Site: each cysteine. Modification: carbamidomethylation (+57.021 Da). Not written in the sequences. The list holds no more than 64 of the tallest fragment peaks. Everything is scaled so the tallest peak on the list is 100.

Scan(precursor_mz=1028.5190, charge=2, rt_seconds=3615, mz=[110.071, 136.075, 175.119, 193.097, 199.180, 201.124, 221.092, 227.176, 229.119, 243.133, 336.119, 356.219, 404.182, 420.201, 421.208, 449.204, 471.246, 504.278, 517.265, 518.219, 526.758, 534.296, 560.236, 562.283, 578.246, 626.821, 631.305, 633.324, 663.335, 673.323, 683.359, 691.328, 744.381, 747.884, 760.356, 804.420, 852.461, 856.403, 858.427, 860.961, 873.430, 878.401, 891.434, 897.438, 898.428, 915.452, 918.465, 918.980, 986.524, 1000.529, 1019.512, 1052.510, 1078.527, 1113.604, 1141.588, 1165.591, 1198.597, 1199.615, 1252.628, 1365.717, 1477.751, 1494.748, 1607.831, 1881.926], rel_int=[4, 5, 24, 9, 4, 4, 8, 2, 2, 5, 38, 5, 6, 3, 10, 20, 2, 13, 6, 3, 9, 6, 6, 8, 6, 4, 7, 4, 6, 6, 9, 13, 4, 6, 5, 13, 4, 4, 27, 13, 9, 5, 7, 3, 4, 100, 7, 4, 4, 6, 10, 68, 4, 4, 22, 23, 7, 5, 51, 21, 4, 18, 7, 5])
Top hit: GYDLLELSLHGPQETLDR
Assignment confidence: very high, 99%
Elemental formula: C90H142N24O31
Mass error: -1.9 ppm
Intensity explained: 90%
From protein: Malonyl-CoA-acyl carrier protein transacylase, mitochondrial (MCAT, Q8IVS2)
Protein positions: 99-116
Stretches of unproven order: G1-Y2, P12-Q13, T15-D17
Annotated peaks: 110.07 immonium H, 136.08 immonium Y, 175.12 y1, 193.10 a2, 199.18 int(LL-CO), 201.12 int(LS), 221.09 b2, 227.18 int(LL), 229.12 int(DL), 243.13 int(LE), 336.12 b3, 356.22 int(LLE), 420.20 int(HGPQ), 421.21 a4, 449.20 b4, 471.25 int(DLLE), 504.28 y4, 526.76 y9++, 534.30 a5, 562.28 b5, 626.82 y11++, 633.32 y5, 663.34 a6, 673.32 b6-H2O, 683.36 y12++, 691.33 b6, 747.88 y13++, 804.42 b7, 852.46 y15-NH3++, 858.43 y7, 860.96 y15++, 873.43 b8-H2O, 891.43 b8, 897.44 y8-H2O, 898.43 y8-NH3, 915.45 y8, 918.47 y16++, 986.52 b9-H2O, 1019.51 precursor-H2O++, 1052.51 y9, 1141.59 b10, 1165.59 y10, 1198.60 b11, 1252.63 y11, 1365.72 y12, 1477.75 y13-NH3, 1494.75 y13, 1607.83 y14, 1881.93 b17

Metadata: The specimen is from Homo sapiens. Fragmentation type: HCD.